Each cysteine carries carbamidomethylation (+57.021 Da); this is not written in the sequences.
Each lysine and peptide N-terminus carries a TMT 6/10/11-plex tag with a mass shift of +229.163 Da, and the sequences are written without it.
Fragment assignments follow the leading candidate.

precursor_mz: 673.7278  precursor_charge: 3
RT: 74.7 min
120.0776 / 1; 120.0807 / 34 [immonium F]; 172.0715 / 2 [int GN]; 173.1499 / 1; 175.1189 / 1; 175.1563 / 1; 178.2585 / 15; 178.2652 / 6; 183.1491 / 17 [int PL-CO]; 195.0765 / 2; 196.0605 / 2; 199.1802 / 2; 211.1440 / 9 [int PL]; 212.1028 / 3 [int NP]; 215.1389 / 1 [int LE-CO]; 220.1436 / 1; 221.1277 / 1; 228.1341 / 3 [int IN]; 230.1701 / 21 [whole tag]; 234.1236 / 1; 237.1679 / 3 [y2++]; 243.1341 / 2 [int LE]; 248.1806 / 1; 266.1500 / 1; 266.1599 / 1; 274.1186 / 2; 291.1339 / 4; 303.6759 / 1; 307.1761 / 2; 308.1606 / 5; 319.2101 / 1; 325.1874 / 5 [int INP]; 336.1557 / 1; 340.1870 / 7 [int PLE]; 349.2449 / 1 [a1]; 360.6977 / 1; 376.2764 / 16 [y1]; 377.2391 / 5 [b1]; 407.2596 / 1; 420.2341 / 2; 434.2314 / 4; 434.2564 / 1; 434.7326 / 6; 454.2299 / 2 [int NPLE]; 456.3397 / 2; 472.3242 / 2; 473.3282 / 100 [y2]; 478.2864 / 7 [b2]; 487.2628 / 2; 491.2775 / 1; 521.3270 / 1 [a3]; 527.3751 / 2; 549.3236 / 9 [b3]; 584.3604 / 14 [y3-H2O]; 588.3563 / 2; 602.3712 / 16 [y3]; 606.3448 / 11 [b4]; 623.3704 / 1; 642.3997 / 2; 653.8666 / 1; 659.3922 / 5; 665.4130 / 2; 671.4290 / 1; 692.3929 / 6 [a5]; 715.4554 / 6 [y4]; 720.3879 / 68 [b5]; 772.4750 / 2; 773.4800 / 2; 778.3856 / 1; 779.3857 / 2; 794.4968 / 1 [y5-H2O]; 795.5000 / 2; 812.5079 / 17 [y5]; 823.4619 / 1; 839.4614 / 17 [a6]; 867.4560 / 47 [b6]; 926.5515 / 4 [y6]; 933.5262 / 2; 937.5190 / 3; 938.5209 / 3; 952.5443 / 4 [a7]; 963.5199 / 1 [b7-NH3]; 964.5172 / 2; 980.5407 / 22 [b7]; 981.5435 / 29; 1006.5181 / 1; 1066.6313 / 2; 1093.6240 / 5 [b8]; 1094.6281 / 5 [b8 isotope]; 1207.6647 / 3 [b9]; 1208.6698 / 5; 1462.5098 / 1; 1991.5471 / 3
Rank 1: FTAGNFLINPLEPK, probability 99%
Modified residues: only the fixed ones | Molecular formula: C90[13C]8H153N19[15N]2O24 | Error: +0.5 ppm | Matched intensity: 77% | Observed mass: 2018.162 Da | Residues the ladder does not order: none
Probable co-eluting peptide: STVAALLQNLYQPTGGR (3+), giving y1 175.1189, y5 487.2628, b4 588.3563, b5 659.3922, b6 772.4750, y7 778.3856

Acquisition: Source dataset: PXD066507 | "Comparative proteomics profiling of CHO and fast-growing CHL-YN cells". The material is from Cricetulus griseus. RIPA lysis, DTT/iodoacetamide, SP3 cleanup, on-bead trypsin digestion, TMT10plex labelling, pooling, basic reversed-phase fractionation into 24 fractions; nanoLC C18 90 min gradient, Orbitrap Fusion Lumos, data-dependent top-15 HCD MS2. Recorded for this sample: tmt channels: CHO-K1-IgG cells, CHL-YN-IgG cells, lung tissue (triplicates); fraction: 23. Proteins were cut into peptides with trypsin. MS/MS on Orbitrap Fusion Lumos, fragmentation by HCD.